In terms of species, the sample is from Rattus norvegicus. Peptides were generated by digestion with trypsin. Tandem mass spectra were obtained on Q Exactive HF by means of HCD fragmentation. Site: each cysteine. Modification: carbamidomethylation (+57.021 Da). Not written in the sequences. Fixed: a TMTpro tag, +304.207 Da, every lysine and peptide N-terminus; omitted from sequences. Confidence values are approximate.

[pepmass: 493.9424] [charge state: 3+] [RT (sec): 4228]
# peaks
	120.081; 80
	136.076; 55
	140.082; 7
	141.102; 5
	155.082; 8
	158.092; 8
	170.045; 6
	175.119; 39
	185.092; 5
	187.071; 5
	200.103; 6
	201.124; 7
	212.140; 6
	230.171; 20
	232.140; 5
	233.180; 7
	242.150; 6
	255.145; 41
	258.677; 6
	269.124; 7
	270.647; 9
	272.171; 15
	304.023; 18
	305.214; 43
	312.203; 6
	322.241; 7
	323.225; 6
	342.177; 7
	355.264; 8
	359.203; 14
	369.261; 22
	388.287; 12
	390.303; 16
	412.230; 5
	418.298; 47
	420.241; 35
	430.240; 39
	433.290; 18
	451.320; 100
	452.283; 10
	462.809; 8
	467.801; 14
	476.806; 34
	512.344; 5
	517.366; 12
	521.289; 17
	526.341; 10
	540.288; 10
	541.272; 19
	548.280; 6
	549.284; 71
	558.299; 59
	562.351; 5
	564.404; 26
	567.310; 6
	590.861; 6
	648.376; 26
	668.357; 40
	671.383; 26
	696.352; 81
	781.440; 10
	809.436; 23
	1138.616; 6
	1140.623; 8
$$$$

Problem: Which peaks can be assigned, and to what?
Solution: 120.08 (immonium F) | 158.09 (y1-NH3) | 175.12 (y1) | 185.09 (internal SP) | 200.10 (internal QA) | 242.15 (internal IQ) | 255.15 (y2-NH3) | 270.65 (y5-H2O++) | 272.17 (y2) | 305.21 (tag ion) | 342.18 (y3-NH3) | 359.20 (y3) | 412.23 (y4-H2O) | 420.24 (b1) | 430.24 (y4) | 521.29 (a2) | 540.29 (y5-H2O) | 541.27 (y5-NH3) | 549.28 (b2) | 558.30 (y5) | 668.36 (a3) | 671.38 (y6) | 696.35 (b3) | 781.44 (a4) | 809.44 (b4)

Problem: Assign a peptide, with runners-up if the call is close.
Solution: {"DEFLIQASPR": 0.99}

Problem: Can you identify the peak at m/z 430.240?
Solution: Ion y4 is the peak at m/z 430.240: the last 4 residues (ASPR), charge 1+.

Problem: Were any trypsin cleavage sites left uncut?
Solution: No site was missed.

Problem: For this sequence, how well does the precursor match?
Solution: Since the calculated m/z is 493.9424, the error works out to 0.0 ppm.